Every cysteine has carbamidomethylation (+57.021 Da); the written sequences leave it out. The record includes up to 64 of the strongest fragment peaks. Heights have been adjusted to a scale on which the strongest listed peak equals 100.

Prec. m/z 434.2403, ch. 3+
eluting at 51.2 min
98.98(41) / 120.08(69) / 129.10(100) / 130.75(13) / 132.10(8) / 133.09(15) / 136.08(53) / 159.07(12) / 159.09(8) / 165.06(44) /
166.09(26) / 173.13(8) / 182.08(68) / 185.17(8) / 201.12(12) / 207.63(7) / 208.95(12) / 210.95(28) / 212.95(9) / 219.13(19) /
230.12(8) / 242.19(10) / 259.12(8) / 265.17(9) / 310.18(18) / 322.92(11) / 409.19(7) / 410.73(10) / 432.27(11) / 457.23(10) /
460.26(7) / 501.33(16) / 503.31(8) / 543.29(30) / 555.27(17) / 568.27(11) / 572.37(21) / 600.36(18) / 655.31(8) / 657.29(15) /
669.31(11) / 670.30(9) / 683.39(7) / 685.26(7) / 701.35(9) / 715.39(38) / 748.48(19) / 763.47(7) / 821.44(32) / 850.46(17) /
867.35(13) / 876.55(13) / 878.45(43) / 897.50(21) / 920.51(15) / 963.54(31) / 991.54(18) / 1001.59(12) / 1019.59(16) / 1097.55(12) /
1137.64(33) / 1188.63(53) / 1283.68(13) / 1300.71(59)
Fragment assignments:
182.08,y(1)
310.18,y(2)
701.35,y(5)
432.27,b(3)
265.17,b(4)²⁺
600.36,b(5)
715.39,b(6)
878.45,b(7)
991.54,b(8)
207.63,b(3)-H2O²⁺
572.37,a(5)
850.46,a(7)
963.54,a(8)
1300.71,parent
120.08,imm. F
136.08,imm. Y
Matches:
1. RKFPADYIKY [secure, 98%]
Calculated monoisotopic mass: 1299.6976 Da; Explained intensity: 37%; Backbone bonds with an ion: 7 of 9; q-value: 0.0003

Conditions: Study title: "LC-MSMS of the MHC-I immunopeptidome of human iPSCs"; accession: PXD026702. The material is from Homo sapiens. Enzyme field: none; sample not digested. MS/MS acquired on Q Exactive HF.